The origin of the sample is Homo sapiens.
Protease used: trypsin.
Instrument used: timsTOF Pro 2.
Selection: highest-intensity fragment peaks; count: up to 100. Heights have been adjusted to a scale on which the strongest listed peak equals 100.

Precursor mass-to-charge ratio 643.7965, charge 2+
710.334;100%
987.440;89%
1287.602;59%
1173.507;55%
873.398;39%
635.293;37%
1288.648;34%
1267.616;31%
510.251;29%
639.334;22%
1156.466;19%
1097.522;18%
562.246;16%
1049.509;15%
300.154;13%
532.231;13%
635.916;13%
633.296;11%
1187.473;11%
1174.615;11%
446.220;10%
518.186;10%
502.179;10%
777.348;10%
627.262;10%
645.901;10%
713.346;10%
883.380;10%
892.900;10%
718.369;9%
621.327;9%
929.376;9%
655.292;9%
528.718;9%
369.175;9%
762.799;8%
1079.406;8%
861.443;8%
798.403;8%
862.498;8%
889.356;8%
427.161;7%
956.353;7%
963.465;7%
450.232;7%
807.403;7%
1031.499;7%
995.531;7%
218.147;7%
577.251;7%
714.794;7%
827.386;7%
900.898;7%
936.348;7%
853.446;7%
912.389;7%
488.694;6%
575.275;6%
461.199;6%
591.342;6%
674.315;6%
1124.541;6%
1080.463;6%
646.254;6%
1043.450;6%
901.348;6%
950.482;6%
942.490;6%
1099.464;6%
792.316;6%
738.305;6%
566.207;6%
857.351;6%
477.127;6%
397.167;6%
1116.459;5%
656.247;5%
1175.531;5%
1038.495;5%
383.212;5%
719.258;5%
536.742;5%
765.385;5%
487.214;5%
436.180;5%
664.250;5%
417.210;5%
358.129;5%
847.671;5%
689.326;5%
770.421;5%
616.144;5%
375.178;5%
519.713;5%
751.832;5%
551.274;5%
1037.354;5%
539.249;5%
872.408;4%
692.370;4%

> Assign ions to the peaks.
y2 +AK = 218.147; y4 +EY = 510.251; y6 +AE = 710.334; y7 +Y = 873.398; y8 +N = 987.440; y10 +GE = 1173.507; b3 +LGE = 300.154; b5 +NY = 577.251; b7 +AE = 777.348; y9-17 = 1099.464; y10-17 = 1156.466; b4-17 = 397.167; b8-17 = 889.356; parent-17^2+ = 635.293

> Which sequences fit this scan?
LGENYAEEYAK (confidence 99%)

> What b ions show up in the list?
b3, b5 and b7.

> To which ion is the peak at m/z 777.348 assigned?
The signal at m/z 777.348 is annotated b7: the first 7 residues (LGENYAE), charge 1+.

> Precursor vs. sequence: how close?
Taking 643.7986 as the calculated m/z, the error equals -3.3 ppm.

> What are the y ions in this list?
y2, y4, y6, y7, y8 and y10.